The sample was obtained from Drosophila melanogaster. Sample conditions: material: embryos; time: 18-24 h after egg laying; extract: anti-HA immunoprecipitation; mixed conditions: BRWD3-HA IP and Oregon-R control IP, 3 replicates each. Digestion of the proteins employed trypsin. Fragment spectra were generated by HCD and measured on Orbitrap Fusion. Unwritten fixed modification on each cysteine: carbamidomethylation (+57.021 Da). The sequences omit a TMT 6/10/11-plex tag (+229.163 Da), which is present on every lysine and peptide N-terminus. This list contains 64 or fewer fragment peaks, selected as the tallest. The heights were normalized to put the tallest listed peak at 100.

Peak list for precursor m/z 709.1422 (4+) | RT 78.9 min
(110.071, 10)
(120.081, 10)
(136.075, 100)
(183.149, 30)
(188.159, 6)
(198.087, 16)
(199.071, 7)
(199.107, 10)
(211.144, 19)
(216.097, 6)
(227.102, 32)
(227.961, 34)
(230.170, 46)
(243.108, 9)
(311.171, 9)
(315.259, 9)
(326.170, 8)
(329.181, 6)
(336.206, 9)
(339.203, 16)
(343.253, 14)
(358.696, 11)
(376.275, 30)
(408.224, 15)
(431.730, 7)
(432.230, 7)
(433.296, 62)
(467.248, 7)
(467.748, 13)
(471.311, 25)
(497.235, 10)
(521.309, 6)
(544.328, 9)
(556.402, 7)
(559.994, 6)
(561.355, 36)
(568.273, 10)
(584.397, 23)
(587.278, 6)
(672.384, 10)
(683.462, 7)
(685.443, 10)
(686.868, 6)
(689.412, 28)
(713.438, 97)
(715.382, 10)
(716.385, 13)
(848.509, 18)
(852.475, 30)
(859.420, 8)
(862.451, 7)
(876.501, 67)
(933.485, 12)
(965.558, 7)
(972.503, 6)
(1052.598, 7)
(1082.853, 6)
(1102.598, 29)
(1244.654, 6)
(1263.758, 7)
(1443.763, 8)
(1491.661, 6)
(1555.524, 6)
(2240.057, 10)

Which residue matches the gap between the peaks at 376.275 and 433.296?
Taking the difference yields 57.021, in agreement with glycine (G), residue mass 57.021.

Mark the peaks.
{"376.275": "y1 +K", "433.296": "y2 +G", "561.355": "y3 +Q", "689.412": "y4 +Q", "852.475": "y5 +Y", "965.558": "y6 +I", "1052.598": "y7 +S", "343.253": "b1 +L", "471.311": "b2 +Q", "584.397": "b3 +L", "713.438": "b4 +E", "876.501": "b5 +Y", "1102.598": "b7 +PE", "1443.763": "b11", "544.328": "y3-NH3", "672.384": "y4-NH3", "315.259": "a1", "556.402": "a3", "685.443": "a4", "848.509": "a5", "183.149": "int(PI-CO)", "198.087": "int(QS-H2O)", "199.107": "int(PE-CO)", "211.144": "int(PI)", "216.097": "int(QS)", "227.102": "int(PE)", "243.108": "int(NGA)", "311.171": "int(IQS-H2O)", "326.170": "int(PEV)", "329.181": "int(IQS)", "339.203": "int(PIQ)", "497.235": "int(PEVNG)", "568.273": "int(PEVNGA)", "136.075": "Imm-Y", "230.170": "cleaved tag"}

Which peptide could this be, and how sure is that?
LQLEYPEVNGAPIQSIYQQGK
Posterior probability: 99%

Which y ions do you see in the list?
y1, y2, y3, y4, y5, y6 and y7.

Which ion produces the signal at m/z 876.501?
At m/z 876.501 the ion is b5, which denotes the first 5 residues (LQLEY), charge 1+.